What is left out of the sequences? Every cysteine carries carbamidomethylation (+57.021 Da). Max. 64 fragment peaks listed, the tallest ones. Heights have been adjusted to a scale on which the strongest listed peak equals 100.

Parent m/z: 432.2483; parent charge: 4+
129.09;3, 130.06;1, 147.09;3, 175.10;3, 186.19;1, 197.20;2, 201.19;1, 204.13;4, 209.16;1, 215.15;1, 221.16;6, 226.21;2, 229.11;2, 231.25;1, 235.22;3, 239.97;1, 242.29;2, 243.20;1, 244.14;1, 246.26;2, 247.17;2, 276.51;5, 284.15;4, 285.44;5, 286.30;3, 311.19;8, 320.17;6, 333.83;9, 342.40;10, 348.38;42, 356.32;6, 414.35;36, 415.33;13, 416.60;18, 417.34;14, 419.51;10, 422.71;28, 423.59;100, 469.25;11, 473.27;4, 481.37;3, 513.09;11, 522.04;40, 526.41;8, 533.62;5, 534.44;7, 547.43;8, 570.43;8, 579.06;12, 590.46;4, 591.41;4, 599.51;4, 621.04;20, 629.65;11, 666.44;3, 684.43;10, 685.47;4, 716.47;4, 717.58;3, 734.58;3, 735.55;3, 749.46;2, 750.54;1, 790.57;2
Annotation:
ion	m/z
y1	175.10
y7(2+)	416.60
y8(2+)	473.27
y9(2+)	522.04
y9(3+)	348.38
y10(2+)	579.06
y11(2+)	629.65
b3	356.32
b4	469.25
b4(2+)	235.22
b5	570.43
b6	684.43
y9-H2O(2+)	513.09
b6-H2O	666.44
b6 13C	685.47
Peptide call: RQAITNPNTVQSIKR
Estimated confidence: 98%
Alternatives: none close
Mass error: -0.3 ppm; Intensity explained: 33%; Bond coverage: 7 of 14; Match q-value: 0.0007; Taxon: Staphylococcus aureus

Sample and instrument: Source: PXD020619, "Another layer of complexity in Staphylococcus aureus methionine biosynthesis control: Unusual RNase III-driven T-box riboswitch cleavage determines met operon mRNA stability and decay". Origin (species): Staphylococcus aureus subsp. aureus str. Newman. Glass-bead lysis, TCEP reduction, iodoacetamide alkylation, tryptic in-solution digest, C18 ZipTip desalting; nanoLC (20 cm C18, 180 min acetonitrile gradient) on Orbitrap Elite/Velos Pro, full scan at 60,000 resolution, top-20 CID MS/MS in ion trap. Experimental condition: strain: Newman; material: cells; medium: chemically defined medium without methionine; treatment: methionine addition after methionine deprivation; dose: 10 mM methionine. Digestion protease: trypsin. The fragment scans are low resolution (about ±0.5 m/z).